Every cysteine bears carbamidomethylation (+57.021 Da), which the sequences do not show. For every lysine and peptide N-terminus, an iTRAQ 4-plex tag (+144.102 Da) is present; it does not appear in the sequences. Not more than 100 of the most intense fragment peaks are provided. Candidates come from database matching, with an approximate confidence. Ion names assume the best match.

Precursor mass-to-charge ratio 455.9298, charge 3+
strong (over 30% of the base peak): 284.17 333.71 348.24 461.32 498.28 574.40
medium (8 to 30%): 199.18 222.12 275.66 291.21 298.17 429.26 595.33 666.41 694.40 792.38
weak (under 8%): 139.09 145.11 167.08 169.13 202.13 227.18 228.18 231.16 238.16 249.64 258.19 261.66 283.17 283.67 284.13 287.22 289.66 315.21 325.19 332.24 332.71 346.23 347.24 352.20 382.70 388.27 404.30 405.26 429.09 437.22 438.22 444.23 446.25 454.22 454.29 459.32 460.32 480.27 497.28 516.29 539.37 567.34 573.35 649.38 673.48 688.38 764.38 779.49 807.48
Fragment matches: 291.21: y1, 348.24: y2, 461.32: y3, 231.16: y3++, 574.40: y4, 673.48: y5, 202.13: b1, 315.21: b2, 429.26: b3, 792.38: b6, 498.28: b4-H3PO4, 595.33: b5-H3PO4, 694.40: b6-H3PO4, 807.48: b7-H3PO4, 287.22: a2, 764.38: a6, 199.18: LI-CO internal, 227.18: LI internal, 145.11: cleaved tag
Possible identities: {"GLNS[Phospho]PVLIGK": 0.99}
Error: +0.2 ppm | Share of listed intensity explained: 60% | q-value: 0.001 | Protein match: Beta-alanine-activating enzyme (AASDH, Q4L235) | Location: 721-730 | Taxon: Homo sapiens | Order taken from the database: S4-P5

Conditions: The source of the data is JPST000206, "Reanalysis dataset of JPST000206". The sample originates from Homo sapiens. Recorded for this sample: strain: HCT116; material: cells; extract: IMAC phosphopeptide enrichment; itraq mix: metastatic clone (116, 117) and non-metastatic parent clone (114, 115). Proteins were proteolysed with trypsin. Instrument | LTQ Orbitrap Velos.